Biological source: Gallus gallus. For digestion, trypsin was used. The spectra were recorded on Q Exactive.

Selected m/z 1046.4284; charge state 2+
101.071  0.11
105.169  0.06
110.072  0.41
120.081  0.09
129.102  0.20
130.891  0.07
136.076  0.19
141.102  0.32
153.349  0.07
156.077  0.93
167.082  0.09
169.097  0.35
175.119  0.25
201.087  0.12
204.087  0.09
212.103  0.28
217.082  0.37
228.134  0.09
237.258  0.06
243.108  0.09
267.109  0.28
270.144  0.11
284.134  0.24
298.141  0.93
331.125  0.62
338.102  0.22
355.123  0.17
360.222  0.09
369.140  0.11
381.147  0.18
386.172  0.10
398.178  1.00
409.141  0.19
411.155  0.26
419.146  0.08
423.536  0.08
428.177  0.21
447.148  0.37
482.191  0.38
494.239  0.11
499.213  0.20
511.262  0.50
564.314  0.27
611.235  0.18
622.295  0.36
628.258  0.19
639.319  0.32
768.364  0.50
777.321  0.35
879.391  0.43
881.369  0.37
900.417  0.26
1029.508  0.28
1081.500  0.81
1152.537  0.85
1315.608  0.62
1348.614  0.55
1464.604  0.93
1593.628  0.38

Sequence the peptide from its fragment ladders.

Precursor: m/z 1046.4284; charge: 2+; neutral mass: 2090.842 Da.

The y ladder begins at 19.018 (water plus a proton) and is read from the C-terminus:
y1 156.077: +137.059 = H
y2 284.134: +128.057 = Q
y3 398.178: +114.044 = N
y4 511.262: +113.084 = L/I
y5 639.319: +128.057 = Q
y6 768.364: +129.045 = E
y 1081.500: +313.136 = residues not identified by this step
y 1152.537: +71.037 = A
y 1315.608: +163.071 = Y
y 1464.604: +148.996 = C(+45.99)
y 1593.628: +129.024 = E
Remainder from the last y ion to MH+: 498.22 = residues not identified by this step

Starting from a proton (1.007), the b series reads from the N-terminus:
b2 217.082: +216.075 = possibly D + T, or E + S (order not shown)
b3 331.125: +114.043 = N
b4 428.177: +97.052 = P
b5 499.213: +71.036 = A
b6 628.258: +129.045 = E

Sequence with mass gaps: [216.075 Da]NPAEC(mmts)YA[313.136 Da]EQLNQH. L is written for L/I.

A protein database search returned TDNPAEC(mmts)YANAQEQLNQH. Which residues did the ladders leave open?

216.075: TD, 216.075 by calculation
313.136: NAQ, 313.139 by calculation
Peptide mass: 2090.842 Da (calculated).

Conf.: almost certain, 99%
Annotated peaks: 101.071 = imm. Q, 110.072 = imm. H, 136.076 = imm. Y, 141.102 = PA-CO internal, 156.077 = y1, 169.097 = PA internal, 201.087 = AE internal, 212.103 = NP internal, 217.082 = b2, 228.134 = LN internal, 243.108 = NQ internal, 267.109 = y2-NH3, 284.134 = y2, 298.141 = PAE internal, 331.125 = b3, 381.147 = y3-NH3, 398.178 = y3, 411.155 = b4-NH3, 428.177 = b4, 482.191 = b5-NH3, 494.239 = y4-NH3, 499.213 = b5, 511.262 = y4, 611.235 = b6-NH3, 622.295 = y5-NH3, 628.258 = b6, 639.319 = y5, 768.364 = y6, 879.391 = y7-NH3, 881.369 = y15^2, 1081.500 = y9, 1152.537 = y10, 1315.608 = y11, 1464.604 = y12, 1593.628 = y13